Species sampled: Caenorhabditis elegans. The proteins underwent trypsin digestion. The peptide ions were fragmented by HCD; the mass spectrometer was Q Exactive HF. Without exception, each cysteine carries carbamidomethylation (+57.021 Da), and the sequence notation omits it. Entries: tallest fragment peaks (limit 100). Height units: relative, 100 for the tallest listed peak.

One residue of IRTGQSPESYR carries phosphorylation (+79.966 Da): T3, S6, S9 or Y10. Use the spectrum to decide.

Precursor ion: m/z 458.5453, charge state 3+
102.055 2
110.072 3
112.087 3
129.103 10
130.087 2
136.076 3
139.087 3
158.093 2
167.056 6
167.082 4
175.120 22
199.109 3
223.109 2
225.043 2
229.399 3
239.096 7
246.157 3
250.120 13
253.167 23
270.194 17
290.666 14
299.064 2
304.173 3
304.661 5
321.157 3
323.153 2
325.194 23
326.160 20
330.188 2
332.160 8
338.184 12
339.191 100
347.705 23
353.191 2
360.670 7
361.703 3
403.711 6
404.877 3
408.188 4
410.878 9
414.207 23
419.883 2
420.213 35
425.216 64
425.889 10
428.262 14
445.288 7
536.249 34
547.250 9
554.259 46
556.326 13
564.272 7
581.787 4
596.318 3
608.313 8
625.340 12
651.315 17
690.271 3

The modification resides on S6; written in full, IRTGQS[+79.9663]PESYR. The ion evidence from b4 at 428.262 and b5 at 556.326 matches a modified S6 and not a modification on T3. The fragment evidence, y5 2+ at 326.160, y3 at 425.216 and y4 at 554.259, agrees with S6 but not with S9. Take y5 2+ at 326.160, y3 at 425.216 and y4 at 554.259: this evidence fits S6 and not Y10.

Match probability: 0.99
Labelled peaks:
m/z 102.055: E immonium
m/z 112.087: R-NH3 immonium
m/z 136.076: Y immonium
m/z 158.093: y1-NH3
m/z 175.120: y1
m/z 253.167: b2-NH3
m/z 270.194: b2
m/z 321.157: y2-NH3
m/z 326.160: y5 2+
m/z 338.184: y2
m/z 360.670: y6-H3PO4 2+
m/z 361.703: b7-H3PO4 2+
m/z 408.188: y3-NH3
m/z 425.216: y3
m/z 425.889: p-H3PO4 3+
m/z 428.262: b4
m/z 536.249: y4-H2O
m/z 554.259: y4
m/z 556.326: b5
m/z 581.787: y10-H3PO4 2+
m/z 625.340: b6-H3PO4
m/z 651.315: y5